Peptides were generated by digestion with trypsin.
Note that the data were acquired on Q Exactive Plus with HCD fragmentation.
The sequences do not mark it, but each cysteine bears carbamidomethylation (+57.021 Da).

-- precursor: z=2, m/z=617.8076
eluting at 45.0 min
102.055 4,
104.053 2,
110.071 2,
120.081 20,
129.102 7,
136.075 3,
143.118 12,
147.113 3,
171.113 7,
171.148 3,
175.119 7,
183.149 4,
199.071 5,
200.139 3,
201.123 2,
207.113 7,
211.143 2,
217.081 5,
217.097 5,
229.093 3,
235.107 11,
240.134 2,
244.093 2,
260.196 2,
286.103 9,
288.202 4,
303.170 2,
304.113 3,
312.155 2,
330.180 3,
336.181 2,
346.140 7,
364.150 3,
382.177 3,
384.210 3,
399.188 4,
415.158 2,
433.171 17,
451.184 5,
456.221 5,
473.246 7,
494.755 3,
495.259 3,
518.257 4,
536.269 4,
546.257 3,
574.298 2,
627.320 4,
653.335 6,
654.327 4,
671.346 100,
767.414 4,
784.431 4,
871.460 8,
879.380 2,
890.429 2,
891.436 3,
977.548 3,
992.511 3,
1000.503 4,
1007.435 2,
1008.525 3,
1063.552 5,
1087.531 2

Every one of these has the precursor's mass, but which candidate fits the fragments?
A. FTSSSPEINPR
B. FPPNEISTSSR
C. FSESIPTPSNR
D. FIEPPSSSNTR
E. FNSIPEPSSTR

FSESIPTPSNR, choice C. Number of matched b and y ions: 2 for A, 3 for B, 11 for C, 3 for D and 2 for E.

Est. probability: 99%
Fragment matches: 175.119 -> y1 +R, 473.246 -> y4 +PSN, 574.298 -> y5 +T, 671.346 -> y6 +P, 784.431 -> y7 +I, 871.460 -> y8 +S, 1000.503 -> y9 +E, 1087.531 -> y10 +S, 235.107 -> b2 +FS, 364.150 -> b3 +E, 451.184 -> b4 +S, 456.221 -> y4-NH3, 653.335 -> y6-H2O, 384.210 -> y7-NH3++, 217.097 -> b2-H2O, 346.140 -> b3-H2O, 433.171 -> b4-H2O, 546.257 -> b5-H2O, 207.113 -> a2, 183.149 -> int. IP-CO, 199.071 -> int. SE-H2O, 201.123 -> int. SI, 211.143 -> int. IP, 217.081 -> int. SE, 286.103 -> int. SES-H2O, 304.113 -> int. SES, 102.055 -> immonium E, 120.081 -> immonium F